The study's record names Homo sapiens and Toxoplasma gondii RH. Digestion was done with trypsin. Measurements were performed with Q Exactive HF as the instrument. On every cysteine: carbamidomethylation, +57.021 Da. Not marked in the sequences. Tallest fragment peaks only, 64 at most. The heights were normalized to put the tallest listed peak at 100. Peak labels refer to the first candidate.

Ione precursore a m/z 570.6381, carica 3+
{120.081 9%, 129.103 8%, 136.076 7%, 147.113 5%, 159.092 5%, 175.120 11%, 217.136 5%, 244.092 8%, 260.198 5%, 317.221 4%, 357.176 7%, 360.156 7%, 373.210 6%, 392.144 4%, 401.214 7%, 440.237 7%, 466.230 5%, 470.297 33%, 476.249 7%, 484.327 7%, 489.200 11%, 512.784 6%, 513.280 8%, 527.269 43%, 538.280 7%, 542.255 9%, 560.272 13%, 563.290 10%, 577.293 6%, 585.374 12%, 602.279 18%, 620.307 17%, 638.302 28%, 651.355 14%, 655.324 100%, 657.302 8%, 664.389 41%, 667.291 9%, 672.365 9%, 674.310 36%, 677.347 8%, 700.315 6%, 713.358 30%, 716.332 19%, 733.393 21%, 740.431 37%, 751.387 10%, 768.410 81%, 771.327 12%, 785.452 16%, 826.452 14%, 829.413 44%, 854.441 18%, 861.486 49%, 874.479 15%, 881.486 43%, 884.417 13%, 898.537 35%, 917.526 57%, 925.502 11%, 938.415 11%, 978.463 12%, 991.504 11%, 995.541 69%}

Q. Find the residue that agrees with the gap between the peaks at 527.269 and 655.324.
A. A difference of 128.055 is observed; it matches glutamine (Q), residue mass 128.059.

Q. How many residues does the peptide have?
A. Residue count: 14.

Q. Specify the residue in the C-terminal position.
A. It is arginine (R).

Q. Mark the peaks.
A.
175.120 → y1 +R
440.237 → y3 +HQ
527.269 → y4 +S
655.324 → y5 +Q
768.410 → y6 +L
881.486 → y7 +L
995.541 → y8 +N
602.279 → b5
829.413 → b7 +LN
638.302 → y5-NH3
751.387 → y6-NH3
357.176 → int ELN
360.156 → int PFD
392.144 → int FDE
489.200 → int PFDE
120.081 → immonium F

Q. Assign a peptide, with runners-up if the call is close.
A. LPFDELNLLQSHQR
Match confidence: very strong, 99%

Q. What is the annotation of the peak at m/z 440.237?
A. The signal at m/z 440.237 is annotated y3: the last 3 residues (HQR), charge 1+.

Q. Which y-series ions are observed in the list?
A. y1, y3, y4, y5, y6, y7 and y8.

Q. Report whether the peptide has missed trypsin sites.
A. No missed cleavages.

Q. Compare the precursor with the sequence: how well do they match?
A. Taking 570.6372 as the calculated m/z, the error equals +1.6 ppm.